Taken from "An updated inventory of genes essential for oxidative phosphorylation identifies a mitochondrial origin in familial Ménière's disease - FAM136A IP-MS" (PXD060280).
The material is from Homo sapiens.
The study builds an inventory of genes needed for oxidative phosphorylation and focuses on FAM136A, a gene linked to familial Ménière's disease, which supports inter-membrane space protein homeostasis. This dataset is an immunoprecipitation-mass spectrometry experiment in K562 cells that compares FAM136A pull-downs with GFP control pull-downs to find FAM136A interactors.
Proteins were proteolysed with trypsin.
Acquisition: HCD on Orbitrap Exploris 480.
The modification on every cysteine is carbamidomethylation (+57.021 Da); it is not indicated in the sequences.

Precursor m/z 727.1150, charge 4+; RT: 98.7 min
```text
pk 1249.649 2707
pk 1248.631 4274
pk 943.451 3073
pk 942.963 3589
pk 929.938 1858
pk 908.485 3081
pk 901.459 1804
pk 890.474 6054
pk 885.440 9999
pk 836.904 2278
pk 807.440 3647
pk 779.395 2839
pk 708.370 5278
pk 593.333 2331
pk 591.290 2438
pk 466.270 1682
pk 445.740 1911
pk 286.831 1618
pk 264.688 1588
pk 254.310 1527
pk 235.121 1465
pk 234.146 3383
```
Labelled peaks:
234.146  y2
1248.631  y10
779.395  y13^2+
836.904  y14^2+
885.440  y15^2+
708.370  b7
807.440  b8
908.485  b9
890.474  b9-H2O
445.740  b9-H2O^2+
235.121  internal-HP
Candidate peptides:
1. ATLHAVDVTLDPDTAHPHLFLYEDSK	probable
Monoisotopic mass: 2904.4294 Da
Precursor mass error: +0.5 ppm
Intensity explained: 65%
Bond coverage: 8 of 25
Taxon: Homo sapiens